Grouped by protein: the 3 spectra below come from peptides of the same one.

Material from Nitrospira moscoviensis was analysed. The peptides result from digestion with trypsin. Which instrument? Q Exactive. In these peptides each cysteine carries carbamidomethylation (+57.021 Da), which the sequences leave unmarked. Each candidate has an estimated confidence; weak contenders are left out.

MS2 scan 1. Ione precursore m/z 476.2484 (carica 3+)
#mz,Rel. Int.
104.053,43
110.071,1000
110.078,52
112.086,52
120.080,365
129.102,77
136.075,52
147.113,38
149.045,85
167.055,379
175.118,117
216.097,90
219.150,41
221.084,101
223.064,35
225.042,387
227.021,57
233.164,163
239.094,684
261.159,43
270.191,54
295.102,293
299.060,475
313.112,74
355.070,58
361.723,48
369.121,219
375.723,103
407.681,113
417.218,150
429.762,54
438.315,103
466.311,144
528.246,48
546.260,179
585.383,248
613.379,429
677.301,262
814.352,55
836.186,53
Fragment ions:
ion	m/z
y1 +R	175.118
y4 +AGN	417.218
y5 +E	546.260
y6 +M	677.301
y7 +H	814.352
y7^2	407.681
b2 +RI	270.191
b4 +PV	466.311
b5 +F	613.379
b6^2 +H	375.723
y5-H2O	528.246
a4	438.315
a5	585.383
imm M	104.053
imm H	110.071
imm R-NH3	112.086
imm F	120.080
Putative IDs:
1. RIPVFHMEAGNR, near certain

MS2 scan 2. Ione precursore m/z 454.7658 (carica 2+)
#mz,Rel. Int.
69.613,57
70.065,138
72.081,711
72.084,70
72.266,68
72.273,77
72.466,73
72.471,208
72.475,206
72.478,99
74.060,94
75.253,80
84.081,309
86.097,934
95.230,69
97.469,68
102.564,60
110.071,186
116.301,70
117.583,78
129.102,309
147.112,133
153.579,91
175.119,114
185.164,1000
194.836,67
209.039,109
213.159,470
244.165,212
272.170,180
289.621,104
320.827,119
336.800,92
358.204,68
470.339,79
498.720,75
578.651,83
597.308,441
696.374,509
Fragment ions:
ion	m/z
y1 +R	175.119
y2 +P	272.170
y5 +STH	597.308
y6 +V	696.374
b2 +VI	213.159
a2	185.164
imm P	70.065
imm V	72.081
imm T	74.060
imm L/I	86.097
imm H	110.071
Putative IDs:
1. VIVSTHPR, very likely

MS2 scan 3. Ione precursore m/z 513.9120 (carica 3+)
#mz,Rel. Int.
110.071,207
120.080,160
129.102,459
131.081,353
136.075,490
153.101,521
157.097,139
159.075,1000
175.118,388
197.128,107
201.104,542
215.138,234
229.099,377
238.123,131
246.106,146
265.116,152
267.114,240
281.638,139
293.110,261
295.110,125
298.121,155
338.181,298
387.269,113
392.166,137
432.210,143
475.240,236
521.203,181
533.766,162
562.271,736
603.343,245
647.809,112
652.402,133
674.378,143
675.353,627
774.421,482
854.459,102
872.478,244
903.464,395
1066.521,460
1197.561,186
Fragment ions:
ion	m/z
y1 +R	175.118
y2 +Y	338.181
y3 +H	475.240
y3^2	238.123
y4 +S	562.271
y4^2	281.638
y5 +L	675.353
y6 +V	774.421
y7 +E	903.464
y8 +Y	1066.521
y8^2	533.766
y9 +M	1197.561
y10^2 +P	647.809
y10^3	432.210
b2 +TG	159.075
b3 +S	246.106
a2	131.081
internal PM-CO	201.104
internal PM	229.099
internal YE-CO	265.116
internal MY-CO	267.114
internal YE	293.110
internal MY	295.110
internal PMYE	521.203
imm H	110.071
imm Y	136.075
Putative IDs:
1. TGSPMYEVLSHYR, near certain
Another precursor seems to contribute: ELSVKLPTASEVIR, charge 3, m/z 514.63; its peaks: y3 387.269, y5 603.343, y6 674.378, y8 872.478

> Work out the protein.
UDP-N-acetylglucosamine 2-epimerase (NITMOv2_3487, A0A0K2GG94).

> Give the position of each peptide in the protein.
RIPVFHMEAGNR (112-123), TGSPMYEVLSHYR (169-181), VIVSTHPR (235-242).

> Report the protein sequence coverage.
Sequence coverage: 33/376 residues, 9%.